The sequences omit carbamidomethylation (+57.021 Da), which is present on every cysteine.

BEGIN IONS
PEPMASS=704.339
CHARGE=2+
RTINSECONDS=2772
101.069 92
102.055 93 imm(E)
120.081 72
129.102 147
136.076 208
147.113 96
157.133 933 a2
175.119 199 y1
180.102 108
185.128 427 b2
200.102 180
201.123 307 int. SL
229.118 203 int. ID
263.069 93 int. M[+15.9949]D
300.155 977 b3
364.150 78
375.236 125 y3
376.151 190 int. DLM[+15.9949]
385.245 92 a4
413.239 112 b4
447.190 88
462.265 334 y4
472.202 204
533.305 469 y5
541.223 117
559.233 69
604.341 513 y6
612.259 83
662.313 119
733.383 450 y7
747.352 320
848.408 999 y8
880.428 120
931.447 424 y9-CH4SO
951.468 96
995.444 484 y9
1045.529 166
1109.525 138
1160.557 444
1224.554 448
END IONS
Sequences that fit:
  AIDLM[+15.9949]DEAASSLR | fairly confident
Formula: C57H98N16O23S
Calculated mass: 1406.6711 Da
Backbone bonds with an ion: 10 of 12
Protein match: Clp ATPase C-terminal domain-containing protein (SMACR_05731, A0A8S8ZH05)
Species: Sordaria macrospora
Stretches of unproven order: A1-I2, S11-L12

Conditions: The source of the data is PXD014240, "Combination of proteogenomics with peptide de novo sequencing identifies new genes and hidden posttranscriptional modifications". The biological material was derived from Sordaria macrospora. Sample details: strain: R19027 (wild type); genotype: wild type; genome: PRJNA391581; material: mycelium; time: 7 days; medium: BMM liquid medium; method: trypsin digestion, pH 8. The digesting enzyme was trypsin.